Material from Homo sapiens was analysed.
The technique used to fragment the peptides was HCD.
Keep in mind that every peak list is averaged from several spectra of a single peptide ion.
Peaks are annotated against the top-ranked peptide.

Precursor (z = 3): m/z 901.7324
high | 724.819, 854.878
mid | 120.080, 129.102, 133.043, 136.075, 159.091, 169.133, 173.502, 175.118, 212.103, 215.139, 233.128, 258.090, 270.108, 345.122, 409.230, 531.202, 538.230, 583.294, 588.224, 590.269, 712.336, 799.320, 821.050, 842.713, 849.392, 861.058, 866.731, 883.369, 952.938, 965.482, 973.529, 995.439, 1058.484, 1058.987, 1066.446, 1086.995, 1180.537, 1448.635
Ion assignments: 133.043 immonium C(cam), 136.075 immonium Y, 159.091 immonium W, 175.118 y1, 212.103 internal PN, 258.090 internal PC[Carbamidomethyl], 270.108 internal PGD, 345.122 b3, 409.230 y3, 531.202 b4, 583.294 y5, 588.224 b5, 590.269 y10^2, 712.336 y6, 724.819 y13^2, 799.320 b7, 849.392 y7, 854.878 y15^2, 952.938 y17^2, 995.439 b9, 1058.484 y19^2, 1058.987 y19^2 13C, 1066.446 y9, 1086.995 y20^2, 1448.635 y13
Possible identities:
- SPC[Carbamidomethyl]WGPNPVPYPGDLGC[Carbamidomethyl]HESSPHR [99%]
Mods: carbamidomethylation on C3 and carbamidomethylation on C17
Calculated mass: 2702.1754 Da
Intensity explained: 72%
Cleavages seen: 13 of 23
Protein: Keratinocyte proline-rich protein (KPRP, Q5T749)
Residues: 499-522
Residues the ladder does not order: S1-C3, P6-N7, P8-V9, P10-Y11, P12-D14, G16-C17, P22-H23